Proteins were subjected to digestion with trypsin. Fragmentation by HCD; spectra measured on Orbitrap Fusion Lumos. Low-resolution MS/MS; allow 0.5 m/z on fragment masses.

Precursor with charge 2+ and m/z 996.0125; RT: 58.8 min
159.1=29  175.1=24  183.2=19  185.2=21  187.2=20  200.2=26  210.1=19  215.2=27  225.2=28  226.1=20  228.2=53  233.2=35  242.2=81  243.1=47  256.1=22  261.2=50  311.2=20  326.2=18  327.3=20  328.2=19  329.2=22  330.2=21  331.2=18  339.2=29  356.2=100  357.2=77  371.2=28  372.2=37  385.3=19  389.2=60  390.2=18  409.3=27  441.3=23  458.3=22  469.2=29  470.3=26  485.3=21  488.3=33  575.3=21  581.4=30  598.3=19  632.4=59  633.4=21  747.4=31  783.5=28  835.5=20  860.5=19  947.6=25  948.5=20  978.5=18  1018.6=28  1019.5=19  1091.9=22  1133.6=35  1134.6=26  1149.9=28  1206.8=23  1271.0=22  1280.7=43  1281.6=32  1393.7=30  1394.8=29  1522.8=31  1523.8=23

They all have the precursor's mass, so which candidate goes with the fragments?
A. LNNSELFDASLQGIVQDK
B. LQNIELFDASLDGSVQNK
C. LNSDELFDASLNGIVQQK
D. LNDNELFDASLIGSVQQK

It's B: LQNIELFDASLDGSVQNK. Matched b and y fragment ions: 3 for A, 17 for B, 1 for C and 1 for D.

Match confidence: 99%
Peak labels:
261.2  y2
389.2  y3
488.3  y4
575.3  y5
632.4  y6
747.4  y7
860.5  y8
947.6  y9
1018.6  y10
1133.6  y11
1280.7  y12
1393.7  y13
1522.8  y14
242.2  b2
356.2  b3
469.2  b4
598.3  b5
371.2  y3-H2O
372.2  y3-NH3
225.2  b2-NH3
339.2  b3-NH3
581.4  b5-NH3
441.3  a4
390.2  y3 isotope
633.4  y6 isotope
1019.5  y10 isotope
1134.6  y11 isotope
1281.6  y12 isotope
1394.8  y13 isotope
1523.8  y14 isotope